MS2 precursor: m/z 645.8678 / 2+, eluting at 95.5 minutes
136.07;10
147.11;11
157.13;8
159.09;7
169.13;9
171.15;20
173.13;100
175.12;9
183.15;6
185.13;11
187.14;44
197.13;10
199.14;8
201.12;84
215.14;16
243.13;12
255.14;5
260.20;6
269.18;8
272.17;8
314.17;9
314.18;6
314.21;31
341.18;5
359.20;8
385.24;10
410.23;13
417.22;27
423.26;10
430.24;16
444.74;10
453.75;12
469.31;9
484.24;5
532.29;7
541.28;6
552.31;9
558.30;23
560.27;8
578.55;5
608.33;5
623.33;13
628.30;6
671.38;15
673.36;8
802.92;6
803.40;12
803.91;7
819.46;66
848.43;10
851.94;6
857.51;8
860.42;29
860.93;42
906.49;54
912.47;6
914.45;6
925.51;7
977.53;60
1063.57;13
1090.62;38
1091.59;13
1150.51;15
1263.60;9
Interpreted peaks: 147.11 -> y1 +K, 260.20 -> y2 +L, 423.26 -> y3 +Y, 623.33 -> y5 +AE, 819.46 -> y7 +PV, 410.23 -> y7++, 906.49 -> y8 +S, 453.75 -> y8++, 977.53 -> y9 +A, 1090.62 -> y10 +L, 201.12 -> b2 +SL, 314.21 -> b3 +L, 385.24 -> b4 +A, 444.74 -> y8-H2O++, 173.13 -> a2, 157.13 -> internal LA-CO, 169.13 -> internal PV-CO, 185.13 -> internal LA, 197.13 -> internal PV, 560.27 -> internal PVAEY, 136.07 -> immonium Y
Best match: SLLASPVAEYLK
Confidence: near certain
PTMs: none
Chemical formula: C60H99N13O18
Monoisotopic mass: 1289.7231 Da
Precursor error: -1.6 ppm
Share of listed intensity explained: 53%
Cleavages seen: 8 of 11
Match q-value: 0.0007
Source protein: Adenylyl cyclase-associated protein (Cap1, G3HN88)
Order not shown by the fragments: S1-L2, P6-V7, A8-E9

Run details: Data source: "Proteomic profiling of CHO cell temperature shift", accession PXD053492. Species of origin: Cricetulus griseus. Sample conditions: strain: CHO-K1 (monoclonal antibody producing); material: cells; medium: SFM-II; treatment: 37 °C (no shift). The peptides result from digestion with trypsin. The instrument was Orbitrap Eclipse, and the fragmentation method was HCD.